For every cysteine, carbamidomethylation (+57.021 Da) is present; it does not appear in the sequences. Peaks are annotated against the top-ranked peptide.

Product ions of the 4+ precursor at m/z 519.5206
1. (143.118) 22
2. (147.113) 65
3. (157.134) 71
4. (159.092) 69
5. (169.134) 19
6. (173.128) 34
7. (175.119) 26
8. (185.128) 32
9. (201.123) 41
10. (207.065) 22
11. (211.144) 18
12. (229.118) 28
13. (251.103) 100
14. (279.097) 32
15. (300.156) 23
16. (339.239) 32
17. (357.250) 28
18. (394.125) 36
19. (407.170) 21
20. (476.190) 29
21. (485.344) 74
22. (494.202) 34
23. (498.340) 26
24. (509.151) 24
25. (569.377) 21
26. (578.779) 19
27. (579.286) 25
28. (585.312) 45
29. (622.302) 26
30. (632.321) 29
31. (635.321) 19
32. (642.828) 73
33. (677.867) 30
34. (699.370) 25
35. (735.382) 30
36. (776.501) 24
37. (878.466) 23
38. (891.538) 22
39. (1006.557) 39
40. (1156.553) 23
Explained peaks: none
Interpretation: no peptide assigned
Precursor neutral mass: 2074.053 Da

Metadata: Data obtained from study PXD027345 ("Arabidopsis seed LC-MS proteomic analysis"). The sample material stems from Arabidopsis thaliana. Sample conditions: strain: Columbia-0; material: germinating seeds; genotype: wild type; extract: total protein, chloroform/methanol precipitation, tryptic digest. The protease used was trypsin. Spectra were acquired by HCD fragmentation; the instrument was Q Exactive HF.